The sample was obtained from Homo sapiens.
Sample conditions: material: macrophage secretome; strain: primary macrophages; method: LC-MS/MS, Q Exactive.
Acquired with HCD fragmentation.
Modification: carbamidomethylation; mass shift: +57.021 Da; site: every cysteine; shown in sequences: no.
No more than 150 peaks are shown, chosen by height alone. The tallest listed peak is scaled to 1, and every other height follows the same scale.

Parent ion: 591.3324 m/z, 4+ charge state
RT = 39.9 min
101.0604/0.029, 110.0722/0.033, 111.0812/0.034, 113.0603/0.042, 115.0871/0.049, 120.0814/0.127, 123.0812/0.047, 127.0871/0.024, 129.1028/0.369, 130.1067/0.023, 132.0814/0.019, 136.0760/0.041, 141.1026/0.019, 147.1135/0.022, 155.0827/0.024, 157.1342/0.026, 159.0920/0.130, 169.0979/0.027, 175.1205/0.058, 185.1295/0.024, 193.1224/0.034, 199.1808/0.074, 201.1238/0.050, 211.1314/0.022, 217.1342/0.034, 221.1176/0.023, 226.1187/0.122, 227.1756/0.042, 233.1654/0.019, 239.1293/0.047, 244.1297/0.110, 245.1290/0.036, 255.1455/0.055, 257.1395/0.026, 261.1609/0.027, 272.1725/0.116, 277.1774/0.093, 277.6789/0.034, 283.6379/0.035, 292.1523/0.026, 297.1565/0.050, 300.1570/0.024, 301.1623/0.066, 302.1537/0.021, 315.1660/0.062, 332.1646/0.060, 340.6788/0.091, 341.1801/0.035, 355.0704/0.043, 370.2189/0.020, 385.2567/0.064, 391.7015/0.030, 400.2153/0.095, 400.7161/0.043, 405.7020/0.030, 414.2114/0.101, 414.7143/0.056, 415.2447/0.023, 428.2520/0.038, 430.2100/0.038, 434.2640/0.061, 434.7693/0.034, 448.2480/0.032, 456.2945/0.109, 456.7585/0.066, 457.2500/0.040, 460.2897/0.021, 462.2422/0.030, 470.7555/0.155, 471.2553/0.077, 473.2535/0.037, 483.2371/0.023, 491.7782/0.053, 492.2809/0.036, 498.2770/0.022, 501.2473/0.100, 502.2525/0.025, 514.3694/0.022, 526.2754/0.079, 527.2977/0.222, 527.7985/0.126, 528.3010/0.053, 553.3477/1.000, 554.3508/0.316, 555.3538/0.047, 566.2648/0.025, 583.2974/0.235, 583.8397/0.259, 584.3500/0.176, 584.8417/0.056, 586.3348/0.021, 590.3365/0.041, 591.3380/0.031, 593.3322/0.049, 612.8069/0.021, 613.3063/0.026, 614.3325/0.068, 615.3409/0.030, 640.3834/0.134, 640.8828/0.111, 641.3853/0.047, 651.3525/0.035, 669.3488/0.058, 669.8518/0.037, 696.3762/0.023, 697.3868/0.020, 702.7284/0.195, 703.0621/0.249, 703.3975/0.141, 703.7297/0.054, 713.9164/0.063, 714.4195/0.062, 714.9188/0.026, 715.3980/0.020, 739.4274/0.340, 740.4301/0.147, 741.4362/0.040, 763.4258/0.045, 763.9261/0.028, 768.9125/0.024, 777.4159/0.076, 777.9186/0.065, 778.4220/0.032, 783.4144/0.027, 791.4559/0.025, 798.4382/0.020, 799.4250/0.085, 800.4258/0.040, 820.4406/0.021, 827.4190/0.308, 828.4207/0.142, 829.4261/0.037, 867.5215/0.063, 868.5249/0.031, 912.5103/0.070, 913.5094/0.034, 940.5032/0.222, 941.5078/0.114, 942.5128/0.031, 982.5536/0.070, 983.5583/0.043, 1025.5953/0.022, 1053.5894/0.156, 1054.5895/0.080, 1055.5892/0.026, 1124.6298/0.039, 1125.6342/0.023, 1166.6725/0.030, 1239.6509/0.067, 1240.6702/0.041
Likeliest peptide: (+43.01)-GRGSRPQGPFLIADKWPALPR
Chance of being right: 99%
Runners-up: none found
Modifications: carbamylation on the N-terminus | Chemical formula: C107H168N34O27 | Calculated mass: 2361.2818 Da | Precursor error: +7.9 ppm | Share of listed intensity explained: 57% | Protein match: Matrix metalloproteinase-9 (MMP9, P14780) | Species: Homo sapiens | Measured neutral mass: 2361.300 Da | Order not fixed by the main ion series: G1-R2, G3-Q7, G8-P9
Identified fragments:
175.1205,y1+
272.1725,y2+
385.2567,y3+
456.2945,y4+
553.3477,y5+
277.1774,y5++
739.4274,y6+
370.2189,y6++
867.5215,y7+
434.2640,y7++
982.5536,y8+
491.7782,y8++
1053.5894,y9+
527.2977,y9++
1166.6725,y10+
583.8397,y10++
640.3834,y11++
713.9164,y12++
702.7284,y19+++
257.1395,b2+
391.7015,b7++
255.1455,y2-NH3+
239.1293,b2-H2O+
127.0871,int. GP-CO
141.1026,int. PA-CO
155.0827,int. GP
157.1342,int. IA-CO
169.0979,int. PA
185.1295,int. IA
199.1808,int. LI-CO
217.1342,int. PF-CO
226.1187,int. PQ
227.1756,int. LI
233.1654,int. FL-CO
244.1297,int. DK
245.1290,int. PF
261.1609,int. FL
300.1570,int. IAD
301.1623,int. RGS
302.1537,int. GPF
315.1660,int. ADK
428.2520,int. IADK
430.2100,int. DKW
501.2473,int. ADKW
120.0814,imm. F
159.0920,imm. W
277.6789,y5++ iso1
434.7693,y7++ iso1
492.2809,y8++ iso1
502.2525,int. ADKW iso1
527.7985,y9++ iso1
528.3010,y9++ iso2
554.3508,y5+ iso1
555.3538,y5+ iso2
640.8828,y11++ iso1
641.3853,y11++ iso2
703.0621,y19+++ iso1
703.3975,y19+++ iso2
703.7297,y19+++ iso3
714.4195,y12++ iso1
714.9188,y12++ iso2
740.4301,y6+ iso1
741.4362,y6+ iso2
868.5249,y7+ iso1
983.5583,y8+ iso1
1054.5895,y9+ iso1
1055.5892,y9+ iso2